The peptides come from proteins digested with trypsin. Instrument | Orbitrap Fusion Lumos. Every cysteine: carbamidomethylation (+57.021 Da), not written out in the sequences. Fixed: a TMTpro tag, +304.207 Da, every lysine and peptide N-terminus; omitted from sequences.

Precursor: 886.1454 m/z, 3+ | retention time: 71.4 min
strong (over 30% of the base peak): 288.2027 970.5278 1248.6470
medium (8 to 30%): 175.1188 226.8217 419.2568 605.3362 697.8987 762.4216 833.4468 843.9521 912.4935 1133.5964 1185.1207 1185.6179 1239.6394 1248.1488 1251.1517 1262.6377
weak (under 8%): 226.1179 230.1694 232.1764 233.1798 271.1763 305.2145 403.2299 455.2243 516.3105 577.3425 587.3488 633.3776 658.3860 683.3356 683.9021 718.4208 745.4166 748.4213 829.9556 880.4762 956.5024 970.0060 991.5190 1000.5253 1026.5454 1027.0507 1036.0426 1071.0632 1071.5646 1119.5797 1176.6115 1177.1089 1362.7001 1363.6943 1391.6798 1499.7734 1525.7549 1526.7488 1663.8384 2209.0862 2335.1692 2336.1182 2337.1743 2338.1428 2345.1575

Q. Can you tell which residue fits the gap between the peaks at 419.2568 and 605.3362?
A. Subtraction gives 186.0794, which matches the residue mass of tryptophan (W) (186.0793).

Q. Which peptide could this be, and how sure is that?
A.
1. NWIDKEEYPQSAAIDLR | secure, 99%

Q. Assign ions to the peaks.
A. 288.2027 = y2; 970.5278 = y9; 843.9521 = b8^2; 833.4468 = b4; 762.4216 = b7^2; 1185.6179 = b15^2 13C; 912.4935 = y13^2; 1133.5964 = y10; 419.2568 = b1; 1262.6377 = y11; 605.3362 = b2; 175.1188 = y1; 1185.1207 = b15^2; 697.8987 = b6^2; 880.4762 = precursor-NH3^3; 1391.6798 = y12; 1177.1089 = b15-NH3^2 13C; 403.2299 = y3; 718.4208 = b3; 633.3776 = b5^2; 1027.0507 = y15^2 13C; 1071.5646 = b13^2 13C; 745.4166 = y7; 577.3425 = a2; 305.2145 = tag ion; 587.3488 = y5; 956.5024 = b10^2; 970.0060 = y14^2; 1119.5797 = y16^2; 1176.6115 = b15-NH3^2; 658.3860 = y6; 1026.5454 = y15^2; 271.1763 = y2-NH3; 516.3105 = y4; 455.2243 = int. PQSAA; 991.5190 = b11-NH3^2; 1071.0632 = b13^2; 226.1179 = int. PQ

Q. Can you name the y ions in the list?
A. y1, y2, y3, y4, y5, y6, y7, y9, y10, y11, y12, y13, y14, y15 and y16.